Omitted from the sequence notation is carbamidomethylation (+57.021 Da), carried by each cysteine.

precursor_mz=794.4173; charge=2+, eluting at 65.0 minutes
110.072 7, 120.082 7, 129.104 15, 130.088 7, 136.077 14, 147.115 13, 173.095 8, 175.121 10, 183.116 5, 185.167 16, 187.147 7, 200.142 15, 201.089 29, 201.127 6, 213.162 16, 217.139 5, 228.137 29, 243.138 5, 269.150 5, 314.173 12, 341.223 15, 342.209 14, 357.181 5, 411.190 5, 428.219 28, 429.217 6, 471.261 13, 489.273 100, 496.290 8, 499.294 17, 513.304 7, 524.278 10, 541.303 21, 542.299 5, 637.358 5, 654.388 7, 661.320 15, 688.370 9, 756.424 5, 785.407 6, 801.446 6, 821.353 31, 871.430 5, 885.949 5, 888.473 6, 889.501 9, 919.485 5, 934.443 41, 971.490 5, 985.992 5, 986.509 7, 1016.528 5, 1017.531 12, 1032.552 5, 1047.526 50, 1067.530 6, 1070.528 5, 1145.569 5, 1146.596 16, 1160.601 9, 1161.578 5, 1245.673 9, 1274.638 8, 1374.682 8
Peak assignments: 129.104 is y1-H2O+; 130.088 is y1-NH3+; 147.115 is y1+; 173.095 is a2+; 200.142 is int. IN-CO; 201.089 is b2+; 228.137 is int. IN; 243.138 is int. EI; 314.173 is b3+; 341.223 is int. INI; 357.181 is int. EIN; 411.190 is b4-NH3+; 428.219 is b4+; 471.261 is y5-H2O+; 489.273 is y5+; 513.304 is a5+; 524.278 is b5-NH3+; 541.303 is b5+; 637.358 is b6-NH3+; 654.388 is b6+; 661.320 is y7+; 785.407 is precursor-H2O++; 821.353 is y8+; 934.443 is y9+; 1047.526 is y10+; 1160.601 is y11+; 1274.638 is y12+
Putative peptide: AEINILLCGDPGTSK, 99%
Modified residues: only the fixed ones; Elemental formula: C67H114N18O24S; Error: +14.2 ppm; Explained intensity: 63%; Organism: Homo sapiens; Neutral mass: 1586.820 Da; Order taken from the database: A1-E2, G9-D10, P11-S14

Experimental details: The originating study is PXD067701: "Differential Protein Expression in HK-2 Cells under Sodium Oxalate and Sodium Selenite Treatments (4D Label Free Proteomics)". Sample organism: Homo sapiens. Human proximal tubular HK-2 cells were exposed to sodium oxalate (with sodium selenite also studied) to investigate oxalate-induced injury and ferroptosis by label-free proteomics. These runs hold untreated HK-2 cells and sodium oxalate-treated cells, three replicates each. Experimental condition: strain: HK-2; material: cells. Proteolysis: trypsin. Instrument: Q Exactive (fragmentation by HCD).